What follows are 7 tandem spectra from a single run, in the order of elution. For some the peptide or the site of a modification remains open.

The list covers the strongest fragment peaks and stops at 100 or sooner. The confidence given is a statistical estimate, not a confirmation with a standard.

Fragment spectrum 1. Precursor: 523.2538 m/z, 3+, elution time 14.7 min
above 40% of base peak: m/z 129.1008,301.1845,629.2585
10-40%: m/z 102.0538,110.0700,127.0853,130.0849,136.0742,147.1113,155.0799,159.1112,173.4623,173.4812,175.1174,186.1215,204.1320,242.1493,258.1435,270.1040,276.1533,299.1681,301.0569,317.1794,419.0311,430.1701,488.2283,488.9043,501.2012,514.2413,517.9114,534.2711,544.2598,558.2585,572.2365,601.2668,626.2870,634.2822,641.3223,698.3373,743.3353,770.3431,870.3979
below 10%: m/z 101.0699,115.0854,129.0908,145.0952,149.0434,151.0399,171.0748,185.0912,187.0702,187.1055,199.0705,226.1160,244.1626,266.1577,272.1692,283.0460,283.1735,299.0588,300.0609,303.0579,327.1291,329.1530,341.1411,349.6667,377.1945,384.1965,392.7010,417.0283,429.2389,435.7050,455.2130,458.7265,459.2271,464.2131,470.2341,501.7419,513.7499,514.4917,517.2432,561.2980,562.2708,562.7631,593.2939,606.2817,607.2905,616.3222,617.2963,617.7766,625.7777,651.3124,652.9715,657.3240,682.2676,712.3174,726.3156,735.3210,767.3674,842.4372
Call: no peptide assigned

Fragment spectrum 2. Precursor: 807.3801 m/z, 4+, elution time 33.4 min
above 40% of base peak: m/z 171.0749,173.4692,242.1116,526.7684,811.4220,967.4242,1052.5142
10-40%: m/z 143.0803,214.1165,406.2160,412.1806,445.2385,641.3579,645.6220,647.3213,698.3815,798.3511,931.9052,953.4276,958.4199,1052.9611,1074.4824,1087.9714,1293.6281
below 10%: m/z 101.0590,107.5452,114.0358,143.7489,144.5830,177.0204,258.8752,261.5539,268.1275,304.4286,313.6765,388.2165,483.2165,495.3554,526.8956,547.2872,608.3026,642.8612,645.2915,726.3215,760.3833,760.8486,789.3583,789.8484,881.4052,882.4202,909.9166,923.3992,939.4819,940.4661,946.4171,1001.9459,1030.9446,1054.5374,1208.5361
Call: DGP[Oxidation]PGPKGDRGETGNSGPP[Oxidation]GAP[Oxidation]GAP[Oxidation]GAP[Oxidation]GPVGPSGK [0.20] or DGPP[Oxidation]GPKGDRGETGNSGP[Oxidation]PGAP[Oxidation]GAP[Oxidation]GAP[Oxidation]GPVGPSGK [0.20]
The doubt is over which residue is modified.
Marked peaks for the leading candidate: 388.2165 y4, 445.2385 y5, 641.3579 y7, 698.3815 y8, 811.4220 y9, 406.2160 y9(2+), 939.4819 y11, 1052.5142 y12, 526.7684 y12(2+), 1293.6281 y15, 647.3213 y15(2+), 726.3215 b15(2+), 798.3511 b17(2+), 931.9052 b20(2+), 967.4242 b21(2+), 645.2915 b21(3+), 1087.9714 b24(2+), 1208.5361 b27(2+), 214.1165 y5-H2O(2+), 789.3583 b17-H2O(2+), 789.8484 b17-NH3(2+), 923.3992 b20-NH3(2+), 958.4199 b21-H2O(2+), 143.0803 int(GP[Oxidation]-CO), 171.0749 int(GP[Oxidation]), 242.1116 int(SGP), 268.1275 int(GP[Oxidation]P), 412.1806 int(P[Oxidation]GAP[Oxidation]G), 483.2165 int(P[Oxidation]GAP[Oxidation]GA), 645.6220 b21(3+) iso1

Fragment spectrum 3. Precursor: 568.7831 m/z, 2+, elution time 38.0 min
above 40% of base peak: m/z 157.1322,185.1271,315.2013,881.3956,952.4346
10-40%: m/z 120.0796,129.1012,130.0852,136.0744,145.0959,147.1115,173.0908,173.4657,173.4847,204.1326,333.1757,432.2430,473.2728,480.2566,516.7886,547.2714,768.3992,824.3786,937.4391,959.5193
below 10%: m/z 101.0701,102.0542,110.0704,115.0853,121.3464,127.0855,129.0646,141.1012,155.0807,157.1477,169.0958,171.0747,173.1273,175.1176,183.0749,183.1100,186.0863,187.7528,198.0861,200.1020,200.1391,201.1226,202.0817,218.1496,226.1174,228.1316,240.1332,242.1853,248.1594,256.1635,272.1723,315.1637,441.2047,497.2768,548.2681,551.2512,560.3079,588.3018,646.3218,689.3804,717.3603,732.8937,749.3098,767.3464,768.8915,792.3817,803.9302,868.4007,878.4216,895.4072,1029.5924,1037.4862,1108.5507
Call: ALAGGGYDVE[Carbamidomethyl]K [0.75]
Marked peaks: 147.1115 y1, 333.1757 y2, 432.2430 y3, 547.2714 y4, 767.3464 y6, 824.3786 y7, 881.3956 y8, 441.2047 y8(2+), 952.4346 y9, 185.1271 b2, 256.1635 b3, 129.1012 y1-H2O, 130.0852 y1-NH3, 315.1637 y2-H2O, 157.1322 a2, 101.0701 int(AG-CO), 129.0646 int(AG), 186.0863 int(AGG), 136.0744 Y immonium

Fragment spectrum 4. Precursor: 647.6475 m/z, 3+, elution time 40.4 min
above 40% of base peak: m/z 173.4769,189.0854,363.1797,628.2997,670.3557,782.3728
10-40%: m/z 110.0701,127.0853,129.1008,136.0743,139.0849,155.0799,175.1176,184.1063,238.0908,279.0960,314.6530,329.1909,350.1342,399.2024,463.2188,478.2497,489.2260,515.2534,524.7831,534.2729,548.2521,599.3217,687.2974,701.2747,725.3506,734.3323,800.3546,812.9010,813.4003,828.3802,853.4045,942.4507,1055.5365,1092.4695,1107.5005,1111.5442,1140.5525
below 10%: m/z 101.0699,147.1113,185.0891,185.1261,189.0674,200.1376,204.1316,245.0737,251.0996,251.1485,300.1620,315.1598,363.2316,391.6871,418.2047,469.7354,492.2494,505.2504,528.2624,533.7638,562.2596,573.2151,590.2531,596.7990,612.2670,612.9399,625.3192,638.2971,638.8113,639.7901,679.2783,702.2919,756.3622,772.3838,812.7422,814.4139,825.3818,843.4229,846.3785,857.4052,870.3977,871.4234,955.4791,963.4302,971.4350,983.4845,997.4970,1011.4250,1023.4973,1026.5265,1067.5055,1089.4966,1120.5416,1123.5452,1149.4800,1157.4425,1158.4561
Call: HFC[Carbamidomethyl]QQVNGGELASIHSR at M+1 [0.85]
Marked peaks: 175.1176 y1, 399.2024 y3, 599.3217 y5, 300.1620 y5(2+), 670.3557 y6, 1026.5265 y10, 1140.5525 y11, 828.3802 y15(2+), 573.2151 b4, 701.2747 b5, 800.3546 b6, 505.2504 y10-NH3(2+), 1123.5452 y11-NH3, 1011.4250 b9-NH3, 101.0699 Q immonium, 110.0701 H immonium

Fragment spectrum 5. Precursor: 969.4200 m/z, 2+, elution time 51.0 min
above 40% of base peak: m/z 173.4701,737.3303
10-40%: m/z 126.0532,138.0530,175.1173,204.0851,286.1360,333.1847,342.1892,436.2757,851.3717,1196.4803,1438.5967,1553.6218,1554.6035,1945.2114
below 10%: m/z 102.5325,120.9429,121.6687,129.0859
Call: IGDVN[Deamidated]GGQSEENPC[Carbamidomethyl]FTGR [0.90]
Marked peaks: 175.1173 y1, 333.1847 y3, 737.3303 y6, 851.3717 y7, 1196.4803 y10, 1438.5967 y13, 1553.6218 y14, 286.1360 b3

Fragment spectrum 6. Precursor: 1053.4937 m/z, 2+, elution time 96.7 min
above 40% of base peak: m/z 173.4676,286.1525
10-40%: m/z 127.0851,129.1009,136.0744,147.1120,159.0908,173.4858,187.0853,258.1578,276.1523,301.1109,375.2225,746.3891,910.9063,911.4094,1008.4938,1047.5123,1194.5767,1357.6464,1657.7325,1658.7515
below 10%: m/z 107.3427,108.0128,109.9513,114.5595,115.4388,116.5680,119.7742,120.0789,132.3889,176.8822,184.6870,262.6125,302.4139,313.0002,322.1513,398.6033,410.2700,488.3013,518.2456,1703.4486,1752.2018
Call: VWYN[Deamidated]GQYFDSVEELVEK [0.85]
Marked peaks: 147.1120 y1, 276.1523 y2, 375.2225 y3, 488.3013 y4, 746.3891 y6, 1047.5123 y9, 1194.5767 y10, 1357.6464 y11, 1657.7325 y14, 910.9063 y15(2+), 286.1525 b2, 129.1009 y1-H2O, 258.1578 a2, 301.1109 int(N[Deamidated]GQ), 120.0789 F immonium, 136.0744 Y immonium, 159.0908 W immonium, 911.4094 y15(2+) iso1

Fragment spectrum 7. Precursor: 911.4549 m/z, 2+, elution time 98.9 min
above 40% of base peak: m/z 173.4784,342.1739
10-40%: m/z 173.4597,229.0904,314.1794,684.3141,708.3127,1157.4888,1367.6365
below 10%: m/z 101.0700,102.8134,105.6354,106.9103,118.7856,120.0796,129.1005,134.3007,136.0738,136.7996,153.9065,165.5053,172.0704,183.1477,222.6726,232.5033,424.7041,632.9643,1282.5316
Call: [Carbamyl]-QGLLPLTFSNPADYDK [0.40]
Marked peaks: 708.3127 y6, 1157.4888 y10, 1367.6365 y12, 684.3141 y12(2+), 172.0704 b1, 229.0904 b2, 342.1739 b3, 129.1005 y1-H2O, 314.1794 a3, 101.0700 Q immonium, 120.0796 F immonium, 136.0738 Y immonium

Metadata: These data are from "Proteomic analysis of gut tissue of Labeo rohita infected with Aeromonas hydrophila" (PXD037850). The sample was sourced from Labeo rohita. Proteomic comparison of intestine tissue of Labeo rohita (rohu) infected with Aeromonas hydrophila versus PBS-injected controls, sampled 48 hours after challenge. Label-free discovery proteomics on four pooled samples per group, with targeted SRM validation. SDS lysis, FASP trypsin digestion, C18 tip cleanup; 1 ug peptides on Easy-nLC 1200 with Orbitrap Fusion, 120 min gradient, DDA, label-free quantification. The sample: material: intestine tissue; treatment: vehicle (PBS injection); time: 48 hours post infection. Enzyme: trypsin. Fragment spectra were generated by HCD and measured on Orbitrap Fusion.